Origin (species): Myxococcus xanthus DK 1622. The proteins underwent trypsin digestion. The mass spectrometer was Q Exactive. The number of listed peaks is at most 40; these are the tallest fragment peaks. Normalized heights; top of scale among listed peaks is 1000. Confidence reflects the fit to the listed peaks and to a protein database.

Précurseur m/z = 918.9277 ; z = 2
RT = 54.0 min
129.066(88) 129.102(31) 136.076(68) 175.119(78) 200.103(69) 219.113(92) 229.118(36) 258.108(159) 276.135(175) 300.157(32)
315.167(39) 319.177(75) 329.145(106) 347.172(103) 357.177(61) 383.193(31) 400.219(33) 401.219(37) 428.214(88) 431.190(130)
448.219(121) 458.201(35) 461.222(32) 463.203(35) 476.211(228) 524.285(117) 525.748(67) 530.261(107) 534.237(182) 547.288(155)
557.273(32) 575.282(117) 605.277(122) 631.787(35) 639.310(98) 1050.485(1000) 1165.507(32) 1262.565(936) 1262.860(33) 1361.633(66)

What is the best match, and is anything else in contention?
FAGAEVPDPQADDTFTR [confident, 99%]

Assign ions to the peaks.
129.07 internal-AG; 175.12 y1; 200.10 internal-QA; 219.11 b2; 229.12 internal-EV; 258.11 internal-GAE; 276.14 b3; 300.16 internal-AEV; 319.18 a4; 329.15 internal-AGAE; 347.17 b4; 357.18 internal-GAEV; 448.22 a5; 458.20 b5-H2O; 476.21 b5; 524.29 y4; 525.75 y9 2+; 547.29 a6; 557.27 b6-H2O; 575.28 b6; 631.79 y11 2+; 639.31 y5; 1050.49 y9; 1165.51 y10; 1262.57 y11; 1361.63 y12

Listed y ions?
y1, y4, y5, y9, y10, y11 and y12.

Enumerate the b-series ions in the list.
b2, b3, b4, b5 and b6.

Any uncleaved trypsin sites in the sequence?
There are none.

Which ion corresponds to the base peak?
The signal at m/z 1050.485 is annotated y9: the last 9 residues (PQADDTFTR), charge 1+.